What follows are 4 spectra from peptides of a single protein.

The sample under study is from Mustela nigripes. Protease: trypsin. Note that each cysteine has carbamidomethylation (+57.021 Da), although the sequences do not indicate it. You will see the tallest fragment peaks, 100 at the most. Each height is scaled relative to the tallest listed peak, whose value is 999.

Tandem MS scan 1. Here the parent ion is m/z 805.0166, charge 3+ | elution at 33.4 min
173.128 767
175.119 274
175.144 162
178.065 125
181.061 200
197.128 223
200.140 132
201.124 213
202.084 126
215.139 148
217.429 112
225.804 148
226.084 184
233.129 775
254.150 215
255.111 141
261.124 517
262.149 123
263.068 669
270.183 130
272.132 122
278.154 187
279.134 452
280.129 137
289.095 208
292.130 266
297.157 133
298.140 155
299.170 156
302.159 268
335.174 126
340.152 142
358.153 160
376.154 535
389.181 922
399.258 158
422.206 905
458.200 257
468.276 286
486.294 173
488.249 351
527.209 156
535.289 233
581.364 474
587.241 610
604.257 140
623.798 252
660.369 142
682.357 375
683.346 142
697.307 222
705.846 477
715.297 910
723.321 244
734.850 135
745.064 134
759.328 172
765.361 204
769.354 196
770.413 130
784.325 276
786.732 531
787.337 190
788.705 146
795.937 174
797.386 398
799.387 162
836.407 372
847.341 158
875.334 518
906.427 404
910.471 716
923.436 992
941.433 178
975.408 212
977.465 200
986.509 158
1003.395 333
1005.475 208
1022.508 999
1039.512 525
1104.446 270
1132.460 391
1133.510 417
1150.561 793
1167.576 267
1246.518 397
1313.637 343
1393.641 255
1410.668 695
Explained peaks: b2-NH3 255.111, y2-NH3 261.124, b2 272.132, y2 278.154, y3 335.174, b6 2+ 358.153, y4 422.206, b4 458.200, y5 535.289, b5 587.241, y6 682.357, y12-NH3 2+ 697.307, b6 715.297, y7 797.386, a7 847.341, b7 875.334, y8 910.471, b8 1003.395, y9 1039.512, y10-NH3 1150.561, y10 1167.576, y12-NH3 1393.641, y12 1410.668
Candidate peptides:
- DRGEEQCQENQELDFISGMK (prob. 99%)

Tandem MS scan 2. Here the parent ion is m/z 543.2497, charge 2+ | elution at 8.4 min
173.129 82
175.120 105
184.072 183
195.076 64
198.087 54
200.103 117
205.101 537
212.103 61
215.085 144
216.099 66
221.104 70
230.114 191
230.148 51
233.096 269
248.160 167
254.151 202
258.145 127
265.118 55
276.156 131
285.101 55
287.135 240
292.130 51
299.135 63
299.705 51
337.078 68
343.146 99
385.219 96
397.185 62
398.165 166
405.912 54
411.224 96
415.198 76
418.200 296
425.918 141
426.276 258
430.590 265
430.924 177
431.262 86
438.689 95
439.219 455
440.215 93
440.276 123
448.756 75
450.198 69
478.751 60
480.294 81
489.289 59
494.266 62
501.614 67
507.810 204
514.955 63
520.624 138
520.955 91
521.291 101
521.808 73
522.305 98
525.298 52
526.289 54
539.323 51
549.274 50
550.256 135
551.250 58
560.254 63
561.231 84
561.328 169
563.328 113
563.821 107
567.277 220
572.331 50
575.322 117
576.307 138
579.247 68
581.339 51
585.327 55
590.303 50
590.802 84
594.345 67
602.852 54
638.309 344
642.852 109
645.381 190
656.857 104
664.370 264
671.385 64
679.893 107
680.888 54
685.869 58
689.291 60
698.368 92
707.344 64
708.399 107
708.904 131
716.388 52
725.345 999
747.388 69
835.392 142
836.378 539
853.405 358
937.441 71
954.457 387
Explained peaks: internal QS-H2O 198.087, internal AQ 200.103, a2 205.101, internal TQ-H2O 212.103, b2-H2O 215.085, internal QS 216.099, internal TQ 230.114, b2 233.096, y2-H2O 258.145, y2 276.156, internal QSA 287.135, internal QY 292.130, b3-H2O 343.146, y7-H2O 2+ 418.200, y3 439.219, internal SAQY 450.198, y4-H2O 549.274, y4-NH3 550.256, y4 567.277, y5 638.309, y6-H2O 707.344, y6 725.345, y7-H2O 835.392, y7-NH3 836.378, y7 853.405, y8 954.457
Candidate peptides:
- MTQSAQYEK (prob. 99%)

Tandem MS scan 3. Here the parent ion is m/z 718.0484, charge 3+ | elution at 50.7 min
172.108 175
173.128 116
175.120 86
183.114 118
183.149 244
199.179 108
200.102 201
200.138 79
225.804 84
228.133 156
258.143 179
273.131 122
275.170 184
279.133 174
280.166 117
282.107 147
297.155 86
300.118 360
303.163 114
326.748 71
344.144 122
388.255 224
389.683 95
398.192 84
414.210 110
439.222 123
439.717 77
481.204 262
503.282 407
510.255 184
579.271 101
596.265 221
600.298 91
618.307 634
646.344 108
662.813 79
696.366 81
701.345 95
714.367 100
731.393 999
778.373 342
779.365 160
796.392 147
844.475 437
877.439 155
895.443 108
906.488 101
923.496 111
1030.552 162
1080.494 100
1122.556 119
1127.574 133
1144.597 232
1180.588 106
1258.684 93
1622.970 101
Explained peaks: a2 172.108, b2 200.102, internal LN-CO 200.138, internal LN 228.133, y2-NH3 258.143, y2 275.170, internal PSD-H2O 282.107, b3 297.155, internal PSD 300.118, internal LN[+0.9840]D 344.144, y3 388.255, internal LNW 414.210, b5-H2O 481.204, y4 503.282, internal PSDPI 510.255, b6 596.265, y5-H2O 600.298, y5 618.307, y6-NH3 714.367, y6 731.393, b8-H2O 778.373, y7 844.475, b9-H2O 877.439, b9 895.443, y8 1030.552, y9-NH3 1127.574, y9 1144.597
Candidate peptides:
- QAPSDPISVLNWLLN[+0.9840]DLQK (prob. 99%)

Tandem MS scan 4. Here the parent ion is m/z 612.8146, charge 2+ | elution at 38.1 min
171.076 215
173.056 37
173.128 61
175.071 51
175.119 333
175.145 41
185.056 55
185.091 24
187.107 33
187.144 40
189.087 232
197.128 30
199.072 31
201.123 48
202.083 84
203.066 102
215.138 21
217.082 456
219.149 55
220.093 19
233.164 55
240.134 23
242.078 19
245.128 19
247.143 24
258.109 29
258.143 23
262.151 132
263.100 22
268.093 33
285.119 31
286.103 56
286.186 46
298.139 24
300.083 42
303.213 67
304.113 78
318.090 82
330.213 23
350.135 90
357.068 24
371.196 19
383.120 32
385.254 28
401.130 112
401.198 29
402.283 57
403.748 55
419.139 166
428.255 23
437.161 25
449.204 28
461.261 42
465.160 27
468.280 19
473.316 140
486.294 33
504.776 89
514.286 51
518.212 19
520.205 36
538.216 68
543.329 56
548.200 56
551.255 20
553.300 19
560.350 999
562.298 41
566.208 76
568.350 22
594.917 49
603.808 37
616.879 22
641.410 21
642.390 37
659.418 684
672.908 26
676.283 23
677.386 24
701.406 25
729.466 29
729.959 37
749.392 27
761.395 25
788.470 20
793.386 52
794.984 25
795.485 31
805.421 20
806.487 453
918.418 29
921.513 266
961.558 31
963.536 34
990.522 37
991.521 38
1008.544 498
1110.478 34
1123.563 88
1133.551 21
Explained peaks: internal DS-CO 175.071, y1 175.119, internal DS-H2O 185.056, internal VS 187.107, a2 189.087, b2-H2O 199.072, internal DS 203.066, b2 217.082, internal FV-CO 219.149, internal VSA-H2O 240.134, internal FV 247.143, internal VSA 258.143, internal DF 263.100, b3-H2O 286.103, y2-NH3 286.186, internal DSD-H2O 300.083, y2 303.213, b3 304.113, internal DSD 318.090, y6 2+ 330.213, internal SDF 350.135, y3-NH3 385.254, b4-H2O 401.130, y3 402.283, y7 2+ 403.748, b4 419.139, internal SDFV 449.204, y8 2+ 461.261, internal DSDF 465.160, y4 473.316, y9 2+ 504.776, a5 538.216, y5-NH3 543.329, b5-H2O 548.200, y5 560.350, b5 566.208, prec-H2O 2+ 603.808, y6-H2O 641.410, y6-NH3 642.390, y6 659.418, y7-H2O 788.470, y7 806.487, y8 921.513, y9-NH3 991.521, y9 1008.544, y10 1123.563
Candidate peptides:
- TDSDFVSAVKR (prob. 99%)

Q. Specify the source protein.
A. A-kinase anchor protein 4 (AKAP4, A0A8U0MUB6, Mustela putorius).

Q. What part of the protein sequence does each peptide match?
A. QAPSDPISVLNWLLNDLQK (93-111), TDSDFVSAVKR (390-400), MTQSAQYEK (569-577), DRGEEQCQENQELDFISGMK (662-681).

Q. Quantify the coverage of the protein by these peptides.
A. Coverage by residue: 59 of 847 (7%).